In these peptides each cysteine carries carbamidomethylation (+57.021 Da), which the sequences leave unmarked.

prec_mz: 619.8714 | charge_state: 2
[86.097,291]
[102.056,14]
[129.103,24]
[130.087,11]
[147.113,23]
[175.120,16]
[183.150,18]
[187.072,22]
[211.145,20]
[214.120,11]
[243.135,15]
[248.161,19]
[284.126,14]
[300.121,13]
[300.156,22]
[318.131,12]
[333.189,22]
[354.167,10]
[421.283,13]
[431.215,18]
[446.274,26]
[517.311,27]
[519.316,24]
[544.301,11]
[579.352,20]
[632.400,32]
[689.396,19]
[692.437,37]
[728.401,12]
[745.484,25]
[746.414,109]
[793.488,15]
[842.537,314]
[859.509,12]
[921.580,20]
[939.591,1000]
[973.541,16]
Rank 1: ADIPPLLSALTK (very strong, 99%)
Monoisotopic mass: 1237.7282 Da
Precursor mass error: +0.0 ppm
Share of listed intensity explained: 82%
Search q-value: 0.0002
Observed mass: 1237.728 Da
Fragment annotation:
939.591  y9
842.537  y8
86.097  immonium L/I
632.400  y6
745.484  y7
519.316  y5
129.103  y1-H2O
147.113  y1
300.156  b3
187.072  b2
921.580  y9-H2O
579.352  int. PPLLSA
211.145  int. IP
248.161  y2
183.150  int. IP-CO
421.283  int. IPPL
130.087  y1-NH3

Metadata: The sample comes from Enterobacter cloacae. Sample conditions: strain: ATCC 23355; material: cell lysate; extract: streptavidin enrichment of click-labelled proteins. The proteins had been digested by trypsin. The experiment used Q Exactive Plus as its mass spectrometer. Fragment m/z values are singly charged equivalents where a charge could be assigned, and as recorded otherwise.